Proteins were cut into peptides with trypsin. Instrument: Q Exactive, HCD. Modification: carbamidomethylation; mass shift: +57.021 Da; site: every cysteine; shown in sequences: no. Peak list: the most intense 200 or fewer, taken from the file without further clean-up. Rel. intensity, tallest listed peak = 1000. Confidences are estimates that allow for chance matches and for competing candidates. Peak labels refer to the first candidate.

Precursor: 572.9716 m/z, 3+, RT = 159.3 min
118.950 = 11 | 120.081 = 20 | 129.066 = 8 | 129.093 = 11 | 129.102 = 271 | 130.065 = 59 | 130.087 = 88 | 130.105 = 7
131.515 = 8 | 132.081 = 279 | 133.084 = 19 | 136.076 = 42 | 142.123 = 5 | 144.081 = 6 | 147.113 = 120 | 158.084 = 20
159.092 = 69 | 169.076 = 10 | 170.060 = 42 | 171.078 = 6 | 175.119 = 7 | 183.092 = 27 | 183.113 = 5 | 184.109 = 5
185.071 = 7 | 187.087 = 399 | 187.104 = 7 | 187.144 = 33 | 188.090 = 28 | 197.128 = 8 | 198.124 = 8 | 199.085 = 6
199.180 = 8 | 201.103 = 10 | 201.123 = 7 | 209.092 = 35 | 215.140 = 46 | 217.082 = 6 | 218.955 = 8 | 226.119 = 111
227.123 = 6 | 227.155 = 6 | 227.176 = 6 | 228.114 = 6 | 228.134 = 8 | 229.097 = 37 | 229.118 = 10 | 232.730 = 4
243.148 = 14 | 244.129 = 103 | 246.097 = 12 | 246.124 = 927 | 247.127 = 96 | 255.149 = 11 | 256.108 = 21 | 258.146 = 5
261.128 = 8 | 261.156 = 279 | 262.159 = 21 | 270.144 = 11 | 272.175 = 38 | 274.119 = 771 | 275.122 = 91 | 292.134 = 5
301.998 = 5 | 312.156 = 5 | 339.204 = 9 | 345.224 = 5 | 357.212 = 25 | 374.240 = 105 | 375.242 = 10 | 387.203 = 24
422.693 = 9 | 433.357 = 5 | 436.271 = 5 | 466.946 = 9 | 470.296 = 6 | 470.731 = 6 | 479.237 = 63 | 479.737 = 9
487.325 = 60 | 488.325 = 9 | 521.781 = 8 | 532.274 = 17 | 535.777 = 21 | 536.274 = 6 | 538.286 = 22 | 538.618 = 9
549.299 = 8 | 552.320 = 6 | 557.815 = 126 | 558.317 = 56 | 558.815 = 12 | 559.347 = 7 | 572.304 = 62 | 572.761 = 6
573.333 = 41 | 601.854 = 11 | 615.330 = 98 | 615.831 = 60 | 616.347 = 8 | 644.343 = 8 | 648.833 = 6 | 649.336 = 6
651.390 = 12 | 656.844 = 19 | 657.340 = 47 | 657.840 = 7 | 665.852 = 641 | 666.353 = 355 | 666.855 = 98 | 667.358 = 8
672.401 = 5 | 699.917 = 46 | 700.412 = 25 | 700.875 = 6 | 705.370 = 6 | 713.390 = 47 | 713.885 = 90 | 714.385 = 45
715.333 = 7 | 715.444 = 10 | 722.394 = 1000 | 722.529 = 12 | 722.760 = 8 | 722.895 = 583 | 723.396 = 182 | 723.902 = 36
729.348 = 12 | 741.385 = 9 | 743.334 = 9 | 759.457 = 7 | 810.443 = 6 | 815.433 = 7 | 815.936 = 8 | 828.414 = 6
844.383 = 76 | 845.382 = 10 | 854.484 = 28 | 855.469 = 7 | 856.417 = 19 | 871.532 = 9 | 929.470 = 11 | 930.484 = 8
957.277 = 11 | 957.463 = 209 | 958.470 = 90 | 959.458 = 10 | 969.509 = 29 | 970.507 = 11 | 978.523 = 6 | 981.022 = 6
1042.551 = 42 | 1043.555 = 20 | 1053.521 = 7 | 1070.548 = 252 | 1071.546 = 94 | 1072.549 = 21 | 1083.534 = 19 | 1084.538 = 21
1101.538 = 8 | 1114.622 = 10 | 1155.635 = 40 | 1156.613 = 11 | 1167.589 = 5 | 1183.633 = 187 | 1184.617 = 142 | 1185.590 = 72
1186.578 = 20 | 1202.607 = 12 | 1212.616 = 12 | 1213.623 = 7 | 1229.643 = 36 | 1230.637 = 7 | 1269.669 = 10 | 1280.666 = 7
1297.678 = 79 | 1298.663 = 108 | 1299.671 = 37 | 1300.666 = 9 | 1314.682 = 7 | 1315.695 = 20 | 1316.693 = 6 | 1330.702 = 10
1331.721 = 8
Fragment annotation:
mz,ion
147.113,y1 +K
261.156,y2 +N
374.240,y3 +L
487.325,y4 +I
871.532,y7 +RVE
436.271,y7^2+
1114.622,y9 +NE
557.815,y9^2+
1229.643,y10 +D
615.330,y10^2+
1330.702,y11 +T
665.852,y11^2+
722.394,y12^2+ +I
815.433,y13^2+ +W
274.119,b2 +SW
387.203,b3 +I
1101.538,b9
129.102,y1-H2O
130.087,y1-NH3
244.129,y2-NH3
357.212,y3-NH3
470.296,y4-NH3
549.299,y9-NH3^2+
1212.616,y10-NH3
656.844,y11-H2O^2+
657.340,y11-NH3^2+
713.390,y12-H2O^2+
713.885,y12-NH3^2+
256.108,b2-H2O
246.124,a2
187.144,IT-CO internal
197.128,IT-H2O internal
199.180,IL-CO internal
201.123,VE-CO internal
215.140,IT internal
217.082,TD internal
227.176,IL internal
228.134,LN internal
229.118,VE internal
159.092,imm W
130.105,y1-H2O 13C
247.127,a2 13C
262.159,y2 13C
275.122,b2 13C
375.242,y3 13C
488.325,y4 13C
558.317,y9^2+ 13C
558.815,y9^2+ 13C2
615.831,y10^2+ 13C
657.840,y11-NH3^2+ 13C
666.353,y11^2+ 13C
666.855,y11^2+ 13C2
667.358,y11^2+ 13C3
714.385,y12-NH3^2+ 13C
722.895,y12^2+ 13C
723.396,y12^2+ 13C2
723.902,y12^2+ 13C3
815.936,y13^2+ 13C
1213.623,y10-NH3 13C
1230.637,y10 13C
Rank 1: SWITDNERVEILNK
Estimated confidence: 99%
Next best: nothing close
PTMs: none; Formula: C75H121N21O25; Monoisotopic mass: 1715.8842 Da; Error: +5.1 ppm; Intensity explained: 65%; Cleavages seen: 11 of 13; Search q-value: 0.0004